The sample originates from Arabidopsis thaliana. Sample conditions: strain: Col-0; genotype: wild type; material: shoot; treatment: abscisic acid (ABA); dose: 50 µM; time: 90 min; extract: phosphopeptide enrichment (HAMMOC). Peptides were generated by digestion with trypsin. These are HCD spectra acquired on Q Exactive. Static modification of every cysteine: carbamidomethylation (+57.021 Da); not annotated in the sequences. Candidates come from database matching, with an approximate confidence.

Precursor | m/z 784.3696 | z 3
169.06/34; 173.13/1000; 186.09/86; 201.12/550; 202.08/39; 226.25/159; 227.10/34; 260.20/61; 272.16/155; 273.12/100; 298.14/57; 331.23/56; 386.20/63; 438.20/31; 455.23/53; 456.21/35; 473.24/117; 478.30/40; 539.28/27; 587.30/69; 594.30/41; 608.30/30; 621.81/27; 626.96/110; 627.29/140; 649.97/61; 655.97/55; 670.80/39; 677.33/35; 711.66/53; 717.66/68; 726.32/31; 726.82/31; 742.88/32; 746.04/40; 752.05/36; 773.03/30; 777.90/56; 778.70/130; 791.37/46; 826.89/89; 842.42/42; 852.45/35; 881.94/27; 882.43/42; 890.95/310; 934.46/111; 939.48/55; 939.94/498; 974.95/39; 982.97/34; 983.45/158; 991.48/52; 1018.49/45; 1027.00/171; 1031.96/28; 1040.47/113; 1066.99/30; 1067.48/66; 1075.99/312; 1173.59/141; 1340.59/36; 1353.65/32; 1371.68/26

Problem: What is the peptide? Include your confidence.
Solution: TVANSPEALQS[+79.9663]PHSSESAFALK
Match confidence: confident, 99%

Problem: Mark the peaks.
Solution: 173.13 [a(2)]; 186.09 [AN internal]; 201.12 [b(2)]; 202.08 [NS internal]; 227.10 [PE internal]; 260.20 [y(2)]; 272.16 [b(3)]; 273.12 [ANS internal]; 298.14 [PEA internal]; 331.23 [y(3)]; 386.20 [b(4)]; 455.23 [b(5)-H2O]; 456.21 [b(5)-NH3]; 473.24 [b(5)]; 478.30 [y(4)]; 539.28 [PEALQ internal]; 587.30 [y(11) 2+]; 621.81 [y(12)-H3PO4 2+]; 670.80 [y(12) 2+]; 717.66 [y(20) 3+]; 726.32 [y(13)-NH3 2+]; 726.82 [y(13)-NH3 2+ M+1]; 777.90 [y(15)-H3PO4 2+]; 778.70 [parent-NH3 3+]; 791.37 [y(14) 2+]; 826.89 [y(15) 2+]; 842.42 [y(16)-H3PO4 2+]; 852.45 [y(8)]; 890.95 [y(17)-H3PO4 2+]; 934.46 [y(18)-H3PO4 2+]; 939.48 [y(9)]; 939.94 [y(17) 2+]; 983.45 [y(18) 2+]; 991.48 [y(19)-H3PO4 2+]; 1027.00 [y(20)-H3PO4 2+]; 1031.96 [y(19)-NH3 2+]; 1040.47 [y(19) 2+]; 1066.99 [y(20)-H2O 2+]; 1067.48 [y(20)-NH3 2+]; 1075.99 [y(20) 2+]; 1173.59 [y(11)]; 1340.59 [y(12)]